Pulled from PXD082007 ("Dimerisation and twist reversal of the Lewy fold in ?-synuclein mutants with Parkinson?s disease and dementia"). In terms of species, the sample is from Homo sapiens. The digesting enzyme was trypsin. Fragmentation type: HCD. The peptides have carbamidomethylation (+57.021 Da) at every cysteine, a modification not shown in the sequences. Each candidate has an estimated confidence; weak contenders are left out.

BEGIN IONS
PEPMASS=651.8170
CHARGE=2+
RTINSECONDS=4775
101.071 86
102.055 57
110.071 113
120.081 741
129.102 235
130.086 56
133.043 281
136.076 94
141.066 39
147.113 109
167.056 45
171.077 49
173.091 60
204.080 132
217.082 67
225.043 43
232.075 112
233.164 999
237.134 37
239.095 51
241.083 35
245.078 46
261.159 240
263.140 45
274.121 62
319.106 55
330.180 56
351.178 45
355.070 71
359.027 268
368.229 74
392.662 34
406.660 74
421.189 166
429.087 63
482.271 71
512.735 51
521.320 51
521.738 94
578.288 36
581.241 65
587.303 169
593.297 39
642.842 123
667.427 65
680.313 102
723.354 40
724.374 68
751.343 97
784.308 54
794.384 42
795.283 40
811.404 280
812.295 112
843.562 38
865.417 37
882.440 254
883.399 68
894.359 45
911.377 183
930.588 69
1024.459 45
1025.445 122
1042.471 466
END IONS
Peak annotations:
* 368.23 = y3
* 482.27 = y4
* 724.37 = y6
* 811.40 = y7
* 882.44 = y8
* 1042.47 = y9
* 521.74 = y9²⁺
* 261.16 = b2
* 421.19 = b3
* 593.30 = y5-NH3
* 794.38 = y7-NH3
* 865.42 = y8-NH3
* 1024.46 = y9-H2O
* 1025.45 = y9-NH3
* 512.74 = y9-H2O²⁺
* 233.16 = a2
* 204.08 = internal-CA-CO
* 232.08 = internal-CA
* 237.13 = internal-HV
* 274.12 = internal-IC
* 319.11 = internal-CAS
* 351.18 = internal-NHV
* 101.07 = immonium Q
* 110.07 = immonium H
* 120.08 = immonium F
* 133.04 = immonium C(cam)
Putative IDs:
1) FICASNQNHVL (confidence 0.99)
Molecular formula: C56H87N17O17S | Precursor error: +0.6 ppm | Share of listed intensity explained: 61% | Bonds covered: 6 of 10 | Protein: Threonine synthase-like 1 (THNSL1, Q8IYQ7) | Residues: 530-540 | Protein's organism: Homo sapiens | Neutral mass: 1301.619 Da